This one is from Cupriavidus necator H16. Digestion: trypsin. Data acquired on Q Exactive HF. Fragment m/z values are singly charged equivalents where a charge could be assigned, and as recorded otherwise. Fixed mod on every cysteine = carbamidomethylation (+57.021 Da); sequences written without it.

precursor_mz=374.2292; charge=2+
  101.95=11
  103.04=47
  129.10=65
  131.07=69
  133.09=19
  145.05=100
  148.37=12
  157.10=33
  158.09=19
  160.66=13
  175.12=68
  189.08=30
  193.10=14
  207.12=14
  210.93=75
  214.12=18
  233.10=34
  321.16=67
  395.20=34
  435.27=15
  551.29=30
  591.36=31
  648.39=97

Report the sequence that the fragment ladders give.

The neutral mass of the precursor (m/z 374.2292, 2+) is 746.444 Da.

Start at 19.018 (water plus a proton) and follow the y series from the C-terminus:
y1 175.12: +156.10 = R
y3 435.27: +260.15 = a gap consistent with F + L/I
y(n) 591.36: +156.09 = a gap consistent with R, or G + V
y(n) 648.39: +57.03 = G
Step from the last y ion to MH+: 99.06 = V

Reading the b ions from the N-terminus, with a proton (1.007) as the start:
b(n) 157.10: +156.09 = a gap consistent with R, or G + V
b(n) 214.12: +57.02 = G

Between the cleavages of b 214.12 and y 435.27, by the precursor mass: 99.07 = V

Sequence with mass gaps: VGGV<gap 260.15>R.

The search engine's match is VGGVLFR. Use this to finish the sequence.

LF weighs 260.152, for the gap of 260.15.
Its calculated mass is 746.444 Da, and the precursor gives 746.444.

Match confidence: firm
Fragment matches: 129.10 a2+, 157.10 b2+, 158.09 y1-NH3+, 175.12 y1+, 214.12 b3+, 435.27 y3+, 591.36 y5+, 648.39 y6+